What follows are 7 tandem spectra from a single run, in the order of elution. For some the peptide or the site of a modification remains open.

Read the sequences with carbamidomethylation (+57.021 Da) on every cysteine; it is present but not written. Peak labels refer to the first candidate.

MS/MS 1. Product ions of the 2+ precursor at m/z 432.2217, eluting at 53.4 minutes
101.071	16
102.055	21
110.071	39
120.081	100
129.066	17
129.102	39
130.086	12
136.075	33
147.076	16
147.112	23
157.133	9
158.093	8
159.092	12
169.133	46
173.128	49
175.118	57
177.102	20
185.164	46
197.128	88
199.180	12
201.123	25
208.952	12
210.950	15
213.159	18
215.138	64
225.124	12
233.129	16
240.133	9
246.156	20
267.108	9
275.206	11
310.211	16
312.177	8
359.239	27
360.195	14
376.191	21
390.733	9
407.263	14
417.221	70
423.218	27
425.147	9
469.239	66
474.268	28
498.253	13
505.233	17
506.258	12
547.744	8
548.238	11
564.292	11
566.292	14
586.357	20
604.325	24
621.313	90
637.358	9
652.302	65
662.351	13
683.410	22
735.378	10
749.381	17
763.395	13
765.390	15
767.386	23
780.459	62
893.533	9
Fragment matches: 175.12 -> y1+, 360.20 -> y4+, 417.22 -> y5+, 564.29 -> y6+, 621.31 -> y7+, 158.09 -> y1-NH3+, 225.12 -> b2-H2O+, 102.06 -> a1+, 215.14 -> a2+, 423.22 -> p-H2O++, 120.08 -> imm. F
Candidate: EIGFGGAGR, probability 0.80 or LEGFGNAR, probability 0.10
More than one sequence is compatible with the scan.
Probably mixed in: KQPDPAPVIPPPVDKK/4 at m/z 432.25, with 147.11 -> y1+, 275.21 -> y2+, 469.24 -> b4+, 566.29 -> b5+, 586.36 -> y5+, 683.41 -> y6+, 780.46 -> y7+

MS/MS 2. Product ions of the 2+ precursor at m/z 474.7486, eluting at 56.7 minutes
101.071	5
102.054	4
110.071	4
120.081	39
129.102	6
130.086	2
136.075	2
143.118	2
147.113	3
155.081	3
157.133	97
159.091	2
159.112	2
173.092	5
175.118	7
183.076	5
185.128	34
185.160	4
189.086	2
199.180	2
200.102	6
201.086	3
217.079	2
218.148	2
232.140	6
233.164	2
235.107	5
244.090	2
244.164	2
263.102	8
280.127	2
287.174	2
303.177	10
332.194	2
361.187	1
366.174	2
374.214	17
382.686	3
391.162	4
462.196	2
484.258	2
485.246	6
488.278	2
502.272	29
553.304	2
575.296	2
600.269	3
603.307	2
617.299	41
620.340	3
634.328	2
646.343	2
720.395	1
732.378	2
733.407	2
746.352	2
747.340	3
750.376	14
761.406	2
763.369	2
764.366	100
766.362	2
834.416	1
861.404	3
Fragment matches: 175.12 -> y1+, 303.18 -> y2+, 374.21 -> y3+, 173.09 -> b2+, 391.16 -> b4+, 155.08 -> b2-H2O+, 101.07 -> imm. Q
Candidate: TAAM(ox)LAAQR, probability 0.55

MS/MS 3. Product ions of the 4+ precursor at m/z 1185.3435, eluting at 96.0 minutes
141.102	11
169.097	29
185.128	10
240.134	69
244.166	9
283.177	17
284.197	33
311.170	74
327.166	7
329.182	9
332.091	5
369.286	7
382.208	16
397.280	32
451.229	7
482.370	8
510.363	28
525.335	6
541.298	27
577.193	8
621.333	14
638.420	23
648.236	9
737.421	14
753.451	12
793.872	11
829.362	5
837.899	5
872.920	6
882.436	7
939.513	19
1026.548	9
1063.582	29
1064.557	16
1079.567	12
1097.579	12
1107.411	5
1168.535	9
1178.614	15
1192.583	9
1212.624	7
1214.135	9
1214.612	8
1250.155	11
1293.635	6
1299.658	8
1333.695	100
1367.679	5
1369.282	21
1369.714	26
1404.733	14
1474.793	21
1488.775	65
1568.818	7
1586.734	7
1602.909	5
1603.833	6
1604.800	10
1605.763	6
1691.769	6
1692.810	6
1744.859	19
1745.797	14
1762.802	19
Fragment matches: nothing assigned
Candidate: unknown

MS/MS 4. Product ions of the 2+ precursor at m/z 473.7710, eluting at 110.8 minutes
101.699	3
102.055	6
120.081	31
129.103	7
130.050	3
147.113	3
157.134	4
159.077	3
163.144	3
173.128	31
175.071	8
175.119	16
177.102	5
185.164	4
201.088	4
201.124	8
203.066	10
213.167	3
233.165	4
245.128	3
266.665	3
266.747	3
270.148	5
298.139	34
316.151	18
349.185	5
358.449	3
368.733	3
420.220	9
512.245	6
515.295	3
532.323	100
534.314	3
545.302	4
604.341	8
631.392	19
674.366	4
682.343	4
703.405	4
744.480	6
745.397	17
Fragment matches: 175.12 -> y1+, 532.32 -> y4+, 266.67 -> y4++, 631.39 -> y5+, 744.48 -> y6+, 203.07 -> b2+, 316.15 -> b3+, 515.30 -> y4-NH3+, 298.14 -> b3-H2O+, 175.07 -> a2+, 173.13 -> internal-SL-CO, 201.12 -> internal-SL, 245.13 -> internal-PF, 120.08 -> imm. F
Candidate: DSLVPFLR, probability 0.70

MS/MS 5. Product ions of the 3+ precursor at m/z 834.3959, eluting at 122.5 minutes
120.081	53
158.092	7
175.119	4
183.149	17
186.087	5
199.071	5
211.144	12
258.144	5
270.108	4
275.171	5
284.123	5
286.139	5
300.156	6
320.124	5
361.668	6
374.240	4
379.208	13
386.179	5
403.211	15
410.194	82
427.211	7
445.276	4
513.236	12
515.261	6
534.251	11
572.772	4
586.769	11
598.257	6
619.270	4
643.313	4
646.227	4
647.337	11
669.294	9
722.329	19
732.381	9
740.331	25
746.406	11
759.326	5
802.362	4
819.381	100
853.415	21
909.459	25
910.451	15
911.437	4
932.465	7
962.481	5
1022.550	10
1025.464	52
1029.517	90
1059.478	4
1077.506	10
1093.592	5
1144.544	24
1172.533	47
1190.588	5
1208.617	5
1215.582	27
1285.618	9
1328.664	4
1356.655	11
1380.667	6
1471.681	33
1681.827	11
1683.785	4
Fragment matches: nothing assigned
Candidate: no confident match
Seems to contain ions of: DRNPDAALGDFIADPLPPMDFGR/3 at m/z 834.07, with 175.12 -> y1+, 379.21 -> y3+, 386.18 -> b3+, 598.26 -> b5+, 669.29 -> b6+, 722.33 -> y6+, 740.33 -> b7+, 819.38 -> y7+, 853.42 -> b8+, 932.47 -> y8+, 1025.46 -> b10+, 1029.52 -> y9+, 1144.54 -> y10+, 1172.53 -> b11+, 1215.58 -> y11+, 1285.62 -> b12+, 1328.66 -> y12+, 1356.66 -> b13+, 1471.68 -> b14+, 1681.83 -> b16+

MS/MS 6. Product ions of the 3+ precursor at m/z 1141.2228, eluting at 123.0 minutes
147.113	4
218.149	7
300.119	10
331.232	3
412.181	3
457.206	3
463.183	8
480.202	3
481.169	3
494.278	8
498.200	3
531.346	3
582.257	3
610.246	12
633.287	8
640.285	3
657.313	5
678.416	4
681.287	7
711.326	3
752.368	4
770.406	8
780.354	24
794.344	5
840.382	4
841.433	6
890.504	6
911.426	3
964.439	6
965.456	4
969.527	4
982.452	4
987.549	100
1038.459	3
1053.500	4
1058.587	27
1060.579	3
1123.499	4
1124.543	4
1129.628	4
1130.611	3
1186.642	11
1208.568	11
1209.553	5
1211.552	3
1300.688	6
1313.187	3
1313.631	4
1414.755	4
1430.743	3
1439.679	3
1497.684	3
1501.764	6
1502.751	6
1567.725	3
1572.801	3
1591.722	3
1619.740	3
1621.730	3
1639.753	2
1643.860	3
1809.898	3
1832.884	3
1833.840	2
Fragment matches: nothing assigned
Candidate: not identified

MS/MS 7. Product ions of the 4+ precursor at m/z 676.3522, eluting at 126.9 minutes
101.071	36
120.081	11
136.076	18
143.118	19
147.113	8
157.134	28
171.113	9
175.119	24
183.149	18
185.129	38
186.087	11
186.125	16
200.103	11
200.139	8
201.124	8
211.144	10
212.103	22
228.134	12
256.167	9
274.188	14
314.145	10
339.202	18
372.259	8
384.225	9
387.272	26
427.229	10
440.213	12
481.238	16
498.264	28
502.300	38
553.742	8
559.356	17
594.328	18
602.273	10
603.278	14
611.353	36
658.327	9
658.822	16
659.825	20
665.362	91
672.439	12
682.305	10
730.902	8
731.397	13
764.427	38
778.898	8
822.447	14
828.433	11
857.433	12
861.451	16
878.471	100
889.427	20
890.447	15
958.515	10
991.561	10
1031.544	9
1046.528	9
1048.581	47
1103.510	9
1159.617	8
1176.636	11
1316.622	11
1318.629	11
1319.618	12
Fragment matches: nothing assigned
Candidate: no peptide assigned

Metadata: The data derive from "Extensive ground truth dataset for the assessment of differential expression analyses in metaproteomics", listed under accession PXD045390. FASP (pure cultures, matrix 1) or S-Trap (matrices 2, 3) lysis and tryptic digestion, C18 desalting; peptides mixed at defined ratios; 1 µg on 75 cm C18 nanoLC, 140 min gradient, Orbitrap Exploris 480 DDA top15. Digestion enzyme: trypsin. Fragmentation was carried out by HCD, with Orbitrap Exploris 480 as the instrument.